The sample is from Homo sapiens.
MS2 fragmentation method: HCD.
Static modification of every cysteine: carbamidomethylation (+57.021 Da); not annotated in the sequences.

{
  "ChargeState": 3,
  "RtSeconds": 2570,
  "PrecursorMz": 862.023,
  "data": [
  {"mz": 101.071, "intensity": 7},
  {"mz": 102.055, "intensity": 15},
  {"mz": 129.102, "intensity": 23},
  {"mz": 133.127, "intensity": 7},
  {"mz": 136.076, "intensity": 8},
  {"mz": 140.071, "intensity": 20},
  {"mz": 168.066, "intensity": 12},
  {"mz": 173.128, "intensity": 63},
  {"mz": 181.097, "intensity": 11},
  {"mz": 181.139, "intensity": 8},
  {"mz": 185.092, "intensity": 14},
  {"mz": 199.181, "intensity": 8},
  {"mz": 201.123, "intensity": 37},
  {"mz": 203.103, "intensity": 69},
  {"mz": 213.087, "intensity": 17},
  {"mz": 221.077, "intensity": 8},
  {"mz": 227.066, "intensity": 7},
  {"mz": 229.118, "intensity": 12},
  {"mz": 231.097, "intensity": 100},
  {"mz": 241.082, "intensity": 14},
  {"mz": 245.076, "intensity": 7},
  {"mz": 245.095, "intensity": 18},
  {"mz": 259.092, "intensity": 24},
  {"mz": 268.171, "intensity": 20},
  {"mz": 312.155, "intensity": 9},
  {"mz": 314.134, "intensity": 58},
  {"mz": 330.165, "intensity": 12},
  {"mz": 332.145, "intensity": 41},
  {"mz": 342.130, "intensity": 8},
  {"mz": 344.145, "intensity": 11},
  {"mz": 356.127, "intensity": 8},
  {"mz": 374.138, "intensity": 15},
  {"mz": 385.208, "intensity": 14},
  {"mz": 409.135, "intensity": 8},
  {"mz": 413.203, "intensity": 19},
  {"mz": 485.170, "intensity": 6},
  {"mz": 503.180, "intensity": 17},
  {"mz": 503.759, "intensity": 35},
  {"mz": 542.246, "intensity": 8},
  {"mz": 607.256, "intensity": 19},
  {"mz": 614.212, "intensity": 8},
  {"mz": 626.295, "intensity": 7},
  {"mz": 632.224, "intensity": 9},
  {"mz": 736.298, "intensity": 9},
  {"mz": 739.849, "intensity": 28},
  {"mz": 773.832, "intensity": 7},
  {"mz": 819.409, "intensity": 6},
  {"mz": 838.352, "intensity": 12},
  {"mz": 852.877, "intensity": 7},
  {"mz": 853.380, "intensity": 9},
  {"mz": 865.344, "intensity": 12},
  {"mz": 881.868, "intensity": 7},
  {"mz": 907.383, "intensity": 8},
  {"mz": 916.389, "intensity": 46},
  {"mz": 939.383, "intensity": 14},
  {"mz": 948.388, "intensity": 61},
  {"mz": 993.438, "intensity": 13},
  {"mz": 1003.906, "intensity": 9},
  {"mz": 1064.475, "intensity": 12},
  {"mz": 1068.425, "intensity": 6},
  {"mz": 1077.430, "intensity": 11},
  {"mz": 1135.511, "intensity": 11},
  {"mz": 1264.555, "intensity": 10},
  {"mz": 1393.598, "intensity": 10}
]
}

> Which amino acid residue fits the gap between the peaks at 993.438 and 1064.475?
gap=71.037; residue=alanine (A); residue mass=71.037

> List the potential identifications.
{"TETVEEPM[Oxidation]EEEEAAKEEKEESD": "99%"}

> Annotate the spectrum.
231.097 is b2, 203.103 is a2, 173.128 is TV-CO internal, 948.388 is y16^2, 314.134 is b3-H2O, 916.389 is y16-CH4SO^2, 332.145 is b3, 201.123 is TV internal, 259.092 is EE internal, 413.203 is b4-H2O, 607.256 is y5, 245.095 is PM[Oxidation] internal, 213.087 is b2-H2O, 503.180 is EEPM[Oxidation] internal, 102.055 is imm(E), 374.138 is EPM[Oxidation] internal, 241.082 is EE-H2O internal, 939.383 is y16-H2O^2, 993.438 is y8, 229.118 is VE internal, 330.165 is ETV internal, 1064.475 is y9, 865.344 is y7, 1077.430 is y18^2, 1135.511 is y10, 1264.555 is y11, 1393.598 is y12, 1003.906 is y17-H2O^2, 632.224 is PM[Oxidation]EEE internal, 312.155 is ETV-H2O internal, 736.298 is y6, 356.127 is EPM[Oxidation]-H2O internal, 221.077 is y2, 542.246 is b5-H2O, 1068.425 is y18-H2O^2

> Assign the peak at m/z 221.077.
You are looking at y2 at m/z 221.077, which corresponds to the last 2 residues (SD), charge 1+.

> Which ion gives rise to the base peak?
It is b2 at m/z 231.097: the first 2 residues (TE), charge 1+.

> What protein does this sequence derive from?
Endoplasmin (HSP90B1, P14625), residues 286 to 307.

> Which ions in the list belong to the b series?
b2 and b3.